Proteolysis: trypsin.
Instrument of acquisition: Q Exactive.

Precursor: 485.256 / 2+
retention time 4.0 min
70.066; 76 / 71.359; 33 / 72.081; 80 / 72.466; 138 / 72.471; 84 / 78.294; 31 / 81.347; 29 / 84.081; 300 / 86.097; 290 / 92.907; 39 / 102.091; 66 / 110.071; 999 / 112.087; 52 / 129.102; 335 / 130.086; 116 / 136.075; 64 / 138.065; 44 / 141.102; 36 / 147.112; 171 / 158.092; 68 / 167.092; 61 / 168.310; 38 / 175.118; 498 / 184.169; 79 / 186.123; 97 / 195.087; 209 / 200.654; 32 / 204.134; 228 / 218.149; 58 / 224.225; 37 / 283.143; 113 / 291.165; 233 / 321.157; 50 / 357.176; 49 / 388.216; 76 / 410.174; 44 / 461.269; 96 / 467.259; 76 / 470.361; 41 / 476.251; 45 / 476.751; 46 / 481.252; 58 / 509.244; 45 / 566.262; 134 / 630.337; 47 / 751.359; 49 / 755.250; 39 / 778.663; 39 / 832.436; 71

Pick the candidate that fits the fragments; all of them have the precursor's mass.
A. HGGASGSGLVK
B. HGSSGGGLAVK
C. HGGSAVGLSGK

The answer is HGGSAVGLSGK, option C. For the b and y ions, the match counts are 5 for A, 4 for B and 10 for C.

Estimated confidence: 0.99
Identified fragments:
72.081 → Imm-V
84.081 → Imm-K-NH3
86.097 → Imm-L/I
110.071 → Imm-H
129.102 → y1-H2O
130.086 → y1-NH3
147.112 → y1
167.092 → a2
186.123 → y2-H2O
195.087 → b2
204.134 → y2
291.165 → y3
388.216 → y9++
410.174 → b5
461.269 → y5
476.251 → p-H2O++
476.751 → p-NH3++
481.252 → a6
509.244 → b6
566.262 → b7
832.436 → y10